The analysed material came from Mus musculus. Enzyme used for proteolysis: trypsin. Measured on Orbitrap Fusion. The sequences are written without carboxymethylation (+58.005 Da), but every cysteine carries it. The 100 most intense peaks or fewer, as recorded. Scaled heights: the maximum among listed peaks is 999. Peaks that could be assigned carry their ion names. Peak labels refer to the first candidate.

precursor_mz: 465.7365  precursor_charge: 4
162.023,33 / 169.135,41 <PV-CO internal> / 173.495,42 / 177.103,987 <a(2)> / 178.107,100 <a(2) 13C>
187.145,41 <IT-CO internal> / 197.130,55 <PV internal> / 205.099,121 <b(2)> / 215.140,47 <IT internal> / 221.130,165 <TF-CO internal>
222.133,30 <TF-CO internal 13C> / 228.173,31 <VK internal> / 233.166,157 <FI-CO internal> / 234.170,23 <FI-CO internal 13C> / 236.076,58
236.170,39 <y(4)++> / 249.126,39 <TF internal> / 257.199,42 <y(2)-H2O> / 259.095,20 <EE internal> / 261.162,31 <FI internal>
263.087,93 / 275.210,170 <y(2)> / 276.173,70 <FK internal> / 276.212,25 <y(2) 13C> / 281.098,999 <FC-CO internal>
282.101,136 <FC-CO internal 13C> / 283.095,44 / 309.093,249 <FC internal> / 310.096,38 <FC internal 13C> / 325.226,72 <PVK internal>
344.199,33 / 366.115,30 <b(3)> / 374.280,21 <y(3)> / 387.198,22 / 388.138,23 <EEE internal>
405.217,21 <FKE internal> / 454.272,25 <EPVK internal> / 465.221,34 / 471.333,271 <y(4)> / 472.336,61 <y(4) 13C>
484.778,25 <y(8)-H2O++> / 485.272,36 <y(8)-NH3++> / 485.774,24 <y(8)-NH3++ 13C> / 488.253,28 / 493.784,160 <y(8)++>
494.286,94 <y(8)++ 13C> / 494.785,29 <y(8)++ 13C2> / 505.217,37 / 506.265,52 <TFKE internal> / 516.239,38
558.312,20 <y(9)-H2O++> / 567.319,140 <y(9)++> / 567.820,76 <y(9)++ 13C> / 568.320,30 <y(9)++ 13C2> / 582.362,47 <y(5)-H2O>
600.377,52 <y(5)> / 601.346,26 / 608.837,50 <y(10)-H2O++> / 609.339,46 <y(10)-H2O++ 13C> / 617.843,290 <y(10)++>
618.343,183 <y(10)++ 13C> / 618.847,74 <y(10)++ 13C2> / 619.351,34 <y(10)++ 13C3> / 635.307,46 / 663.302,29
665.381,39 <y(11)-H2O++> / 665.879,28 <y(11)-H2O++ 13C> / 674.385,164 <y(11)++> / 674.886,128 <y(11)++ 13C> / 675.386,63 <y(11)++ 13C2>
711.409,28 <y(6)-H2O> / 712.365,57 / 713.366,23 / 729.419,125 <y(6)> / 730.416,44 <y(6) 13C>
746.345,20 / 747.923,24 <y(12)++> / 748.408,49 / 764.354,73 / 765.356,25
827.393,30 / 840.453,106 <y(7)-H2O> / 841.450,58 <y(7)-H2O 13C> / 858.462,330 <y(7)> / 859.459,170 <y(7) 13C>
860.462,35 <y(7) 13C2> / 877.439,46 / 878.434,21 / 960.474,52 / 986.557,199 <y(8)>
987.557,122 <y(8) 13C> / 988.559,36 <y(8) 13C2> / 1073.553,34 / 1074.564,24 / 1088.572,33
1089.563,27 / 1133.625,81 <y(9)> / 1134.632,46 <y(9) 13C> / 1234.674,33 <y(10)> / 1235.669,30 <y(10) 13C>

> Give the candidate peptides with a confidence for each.
GFCFITFKEEEPVKK
P(correct): 0.99

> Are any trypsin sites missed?
Count: 2. Location: after K8 and K14.